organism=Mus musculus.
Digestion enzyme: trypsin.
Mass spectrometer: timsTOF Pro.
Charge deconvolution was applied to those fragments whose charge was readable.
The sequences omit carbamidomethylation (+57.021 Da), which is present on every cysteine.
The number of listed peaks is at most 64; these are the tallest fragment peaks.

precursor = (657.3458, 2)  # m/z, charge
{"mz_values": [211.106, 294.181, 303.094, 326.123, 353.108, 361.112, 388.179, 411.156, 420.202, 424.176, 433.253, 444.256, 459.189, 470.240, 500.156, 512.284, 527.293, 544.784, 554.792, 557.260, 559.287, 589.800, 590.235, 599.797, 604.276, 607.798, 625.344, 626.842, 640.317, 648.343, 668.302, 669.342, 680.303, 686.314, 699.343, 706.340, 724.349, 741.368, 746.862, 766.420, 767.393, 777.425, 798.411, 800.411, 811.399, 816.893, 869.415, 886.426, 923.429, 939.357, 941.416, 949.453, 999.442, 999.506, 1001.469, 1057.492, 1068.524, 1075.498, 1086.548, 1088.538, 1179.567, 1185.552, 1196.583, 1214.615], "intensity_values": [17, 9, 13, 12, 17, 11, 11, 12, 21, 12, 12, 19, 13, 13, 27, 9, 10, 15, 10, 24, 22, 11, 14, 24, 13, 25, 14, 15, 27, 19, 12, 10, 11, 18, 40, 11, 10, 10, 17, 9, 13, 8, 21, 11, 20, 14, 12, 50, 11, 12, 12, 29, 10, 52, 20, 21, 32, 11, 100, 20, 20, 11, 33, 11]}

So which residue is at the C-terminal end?
Lysine, i.e. K.

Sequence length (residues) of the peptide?
Residues: 12.

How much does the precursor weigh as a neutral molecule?
1312.677 Da, calculated as (m/z − 1.00728) × 2.

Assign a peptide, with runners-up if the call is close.
VQSLSIEHGSEK
Confidence: 90%

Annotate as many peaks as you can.
mz,ion
420.20,y4
557.26,y5
686.31,y6
886.43,y8
999.51,y9
1086.55,y10
1214.62,y11
607.80,y11++
668.30,y6-H2O
869.42,y8-NH3
1068.52,y10-H2O
1196.58,y11-H2O
211.11,b2-NH3
648.34,precursor-H2O++

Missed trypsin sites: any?
None.